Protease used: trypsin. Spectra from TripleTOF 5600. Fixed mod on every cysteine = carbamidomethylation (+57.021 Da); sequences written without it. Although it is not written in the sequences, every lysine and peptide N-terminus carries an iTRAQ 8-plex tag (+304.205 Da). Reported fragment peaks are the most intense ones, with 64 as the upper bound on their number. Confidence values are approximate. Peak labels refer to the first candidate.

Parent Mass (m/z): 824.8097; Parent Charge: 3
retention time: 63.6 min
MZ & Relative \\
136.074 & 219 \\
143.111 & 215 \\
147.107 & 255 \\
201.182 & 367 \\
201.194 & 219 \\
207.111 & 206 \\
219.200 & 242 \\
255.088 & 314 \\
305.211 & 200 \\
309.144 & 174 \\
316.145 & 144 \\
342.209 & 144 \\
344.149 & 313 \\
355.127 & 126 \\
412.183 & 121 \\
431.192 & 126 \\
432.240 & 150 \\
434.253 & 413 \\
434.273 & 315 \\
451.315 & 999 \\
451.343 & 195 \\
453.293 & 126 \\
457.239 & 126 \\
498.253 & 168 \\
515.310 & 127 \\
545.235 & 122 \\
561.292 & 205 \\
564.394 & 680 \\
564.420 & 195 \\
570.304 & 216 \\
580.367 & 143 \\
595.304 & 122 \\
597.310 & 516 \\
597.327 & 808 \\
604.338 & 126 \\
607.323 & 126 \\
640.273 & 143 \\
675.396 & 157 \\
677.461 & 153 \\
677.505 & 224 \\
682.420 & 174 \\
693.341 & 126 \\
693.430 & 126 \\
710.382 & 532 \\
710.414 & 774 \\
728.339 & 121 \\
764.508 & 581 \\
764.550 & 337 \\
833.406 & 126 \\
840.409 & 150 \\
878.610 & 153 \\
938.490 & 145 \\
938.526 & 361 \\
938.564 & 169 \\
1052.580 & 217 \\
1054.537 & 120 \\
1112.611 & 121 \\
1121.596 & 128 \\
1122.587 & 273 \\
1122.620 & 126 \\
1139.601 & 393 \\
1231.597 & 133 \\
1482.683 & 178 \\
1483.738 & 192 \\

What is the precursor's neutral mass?
2471.407 Da, i.e. (m/z − 1.00728) × 3.

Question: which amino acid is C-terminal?
Lysine, i.e. K.

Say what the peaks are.
451.315 → y1
564.394 → y2
677.505 → y3
764.508 → y4
938.564 → y14++
434.253 → b1
597.327 → b2
710.414 → b3
938.526 → b5
1052.580 → b6
1139.601 → b7
1121.596 → b7-H2O
1122.587 → b7-NH3
682.420 → a3
342.209 → internal-LID
344.149 → internal-LDD
136.074 → Y immonium

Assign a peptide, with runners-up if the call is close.
EYLIDNSLDDLISILK
Probability: 0.99

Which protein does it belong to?
5-amino-6-(5-phosphoribosylamino)uracil reductase (Ahy_A04g018028, A0A445DCR2), residues 212 to 227 (not unique: other genes encoding it, 1).

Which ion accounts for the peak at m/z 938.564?
The ion y14++ accounts for m/z 938.564: the last 14 residues (LIDNSLDDLISILK), charge 2+.

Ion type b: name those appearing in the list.
b1, b2, b3, b5, b6 and b7.